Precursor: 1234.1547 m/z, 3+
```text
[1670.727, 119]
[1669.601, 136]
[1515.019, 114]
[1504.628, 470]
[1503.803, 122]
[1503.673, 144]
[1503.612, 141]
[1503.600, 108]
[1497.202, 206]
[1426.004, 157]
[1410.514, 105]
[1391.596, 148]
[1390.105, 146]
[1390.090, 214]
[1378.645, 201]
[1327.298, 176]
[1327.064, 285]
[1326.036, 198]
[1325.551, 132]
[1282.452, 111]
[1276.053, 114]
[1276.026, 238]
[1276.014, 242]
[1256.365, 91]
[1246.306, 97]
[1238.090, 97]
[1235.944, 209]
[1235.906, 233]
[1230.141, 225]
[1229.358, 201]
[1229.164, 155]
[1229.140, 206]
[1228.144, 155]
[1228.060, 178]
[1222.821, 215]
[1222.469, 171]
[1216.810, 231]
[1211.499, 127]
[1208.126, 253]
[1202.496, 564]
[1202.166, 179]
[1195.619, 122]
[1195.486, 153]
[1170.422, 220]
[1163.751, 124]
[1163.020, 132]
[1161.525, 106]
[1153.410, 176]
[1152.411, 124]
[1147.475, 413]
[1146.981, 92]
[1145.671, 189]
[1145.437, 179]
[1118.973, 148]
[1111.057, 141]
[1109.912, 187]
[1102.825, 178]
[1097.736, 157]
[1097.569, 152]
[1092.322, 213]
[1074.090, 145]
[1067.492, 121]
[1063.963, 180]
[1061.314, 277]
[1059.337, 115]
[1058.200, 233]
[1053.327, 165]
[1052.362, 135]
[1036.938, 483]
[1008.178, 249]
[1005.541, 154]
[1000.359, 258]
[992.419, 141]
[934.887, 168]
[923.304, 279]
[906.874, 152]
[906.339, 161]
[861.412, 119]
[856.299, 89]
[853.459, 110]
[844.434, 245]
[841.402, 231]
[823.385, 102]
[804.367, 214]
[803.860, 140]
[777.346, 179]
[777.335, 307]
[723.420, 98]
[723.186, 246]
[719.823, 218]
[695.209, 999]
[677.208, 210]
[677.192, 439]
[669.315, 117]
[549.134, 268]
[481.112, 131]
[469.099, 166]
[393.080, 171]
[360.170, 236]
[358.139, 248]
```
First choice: [-17.0265]-QGSGS[+79.9663]SQPMEVQEGYGFGSGDDPY[+79.9663]SSAEPHVSGVK
Certainty: doubtful, 25%
Also possible: [-17.0265]-QGS[+79.9663]GSSQPMEVQEGYGFGSGDDPY[+79.9663]SSAEPHVSGVK (doubtful, 20%); [-17.0265]-QGSGSS[+79.9663]QPMEVQEGYGFGSGDDPY[+79.9663]SSAEPHVSGVK (doubtful, 10%)
Precursor neutral mass: 3699.442 Da
Fragment ions for the leading candidate: b(6)-H2O at 549.134; b(7)-H2O at 677.192; b(7) at 695.209; y(7) at 723.420; b(9) at 923.304; y(18)++ at 934.887; y(20)++ at 1036.938; y(11) at 1097.569; y(22)++ at 1146.981; y(23)-H2O++ at 1202.496; y(23)++ at 1211.499; precursor-H2O+++ at 1228.144; y(28)++ at 1503.612

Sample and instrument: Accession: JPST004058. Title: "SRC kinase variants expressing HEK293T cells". The sample was obtained from Homo sapiens. Sample details: strain: HEK293T; material: cell lysate; extract: TiO2 phosphopeptide enrichment. Digestion enzyme: trypsin.